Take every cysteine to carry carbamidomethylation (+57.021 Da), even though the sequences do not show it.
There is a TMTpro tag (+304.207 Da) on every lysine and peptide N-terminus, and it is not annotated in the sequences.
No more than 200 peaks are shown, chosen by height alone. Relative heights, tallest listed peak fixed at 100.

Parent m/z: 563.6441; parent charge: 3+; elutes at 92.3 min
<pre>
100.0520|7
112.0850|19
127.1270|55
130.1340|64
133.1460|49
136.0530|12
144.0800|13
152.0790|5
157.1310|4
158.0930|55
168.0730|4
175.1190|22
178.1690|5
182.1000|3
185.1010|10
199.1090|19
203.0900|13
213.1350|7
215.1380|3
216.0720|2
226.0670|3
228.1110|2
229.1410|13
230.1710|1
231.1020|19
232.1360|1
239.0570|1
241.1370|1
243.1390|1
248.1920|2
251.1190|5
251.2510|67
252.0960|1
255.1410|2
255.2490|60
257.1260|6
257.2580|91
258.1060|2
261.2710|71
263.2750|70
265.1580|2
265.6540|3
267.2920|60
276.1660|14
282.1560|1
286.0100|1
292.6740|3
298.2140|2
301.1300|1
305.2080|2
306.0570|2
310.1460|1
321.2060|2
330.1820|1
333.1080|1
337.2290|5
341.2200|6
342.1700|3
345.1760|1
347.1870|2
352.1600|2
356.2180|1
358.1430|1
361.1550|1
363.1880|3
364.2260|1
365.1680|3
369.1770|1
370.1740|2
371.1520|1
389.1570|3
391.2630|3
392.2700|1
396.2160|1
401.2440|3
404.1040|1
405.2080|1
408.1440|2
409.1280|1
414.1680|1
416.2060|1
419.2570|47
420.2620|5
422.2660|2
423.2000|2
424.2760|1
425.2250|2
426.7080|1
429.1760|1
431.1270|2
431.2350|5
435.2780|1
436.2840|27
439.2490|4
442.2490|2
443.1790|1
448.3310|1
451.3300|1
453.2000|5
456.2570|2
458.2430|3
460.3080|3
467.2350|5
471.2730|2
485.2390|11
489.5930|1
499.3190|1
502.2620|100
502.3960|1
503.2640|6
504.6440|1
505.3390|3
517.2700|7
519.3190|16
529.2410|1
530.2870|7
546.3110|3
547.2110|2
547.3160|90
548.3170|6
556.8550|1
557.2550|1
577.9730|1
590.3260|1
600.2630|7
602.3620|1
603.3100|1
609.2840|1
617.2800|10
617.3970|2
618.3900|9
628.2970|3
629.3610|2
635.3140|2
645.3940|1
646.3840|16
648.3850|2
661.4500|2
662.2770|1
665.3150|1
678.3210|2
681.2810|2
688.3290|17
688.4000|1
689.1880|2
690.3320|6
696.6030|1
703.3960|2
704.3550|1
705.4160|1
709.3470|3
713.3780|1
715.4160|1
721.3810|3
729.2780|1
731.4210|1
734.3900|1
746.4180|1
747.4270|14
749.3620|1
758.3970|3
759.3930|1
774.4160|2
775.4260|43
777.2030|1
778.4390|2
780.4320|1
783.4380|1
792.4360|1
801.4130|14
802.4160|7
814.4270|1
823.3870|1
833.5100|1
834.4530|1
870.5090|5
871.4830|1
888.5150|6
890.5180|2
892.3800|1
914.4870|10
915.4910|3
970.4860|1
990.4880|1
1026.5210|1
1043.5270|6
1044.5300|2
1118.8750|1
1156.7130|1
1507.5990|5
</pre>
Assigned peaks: 175.1190 y1 +R | 276.1660 y2 +T | 405.2080 y3 +E | 502.2620 y4 +P | 688.3290 y6 +AD | 801.4130 y7 +I | 914.4870 y8 +L | 1043.5270 y9 +E | 419.2570 b1 +N | 547.3160 b2 +Q | 646.3840 b3 +V | 775.4260 b4 +E | 888.5150 b5 +L | 158.0930 y1-17 | 485.2390 y4-17 | 600.2630 y5-17 | 1026.5210 y9-17 | 530.2870 b2-17 | 629.3610 b3-17 | 758.3970 b4-17 | 870.5090 b5-18 | 871.4830 b5-17 | 391.2630 a1 | 519.3190 a2 | 618.3900 a3 | 747.4270 a4 | 298.2140 int LIA | 356.2180 int ELI | 443.1790 int DPET | 127.1270 tag reporter | 130.1340 tag reporter | 133.1460 tag reporter | 392.2700 a1 isotope | 420.2620 b1 isotope | 503.2640 y4 isotope | 548.3170 b2 isotope | 802.4160 y7 isotope | 915.4910 y8 isotope | 1044.5300 y9 isotope
Peptide: NQVELIADPETR 99%
Modified residues: only the fixed ones; Chemical formula: C66[13C]7H122N18[15N]2O25; Precursor error: +2.3 ppm; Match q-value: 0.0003; Precursor neutral mass: 1687.910 Da

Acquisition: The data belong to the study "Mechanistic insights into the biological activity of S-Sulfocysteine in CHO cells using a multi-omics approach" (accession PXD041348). Sample source (organism): Cricetulus griseus. The protease here was trypsin. MS instrument: timsTOF Pro.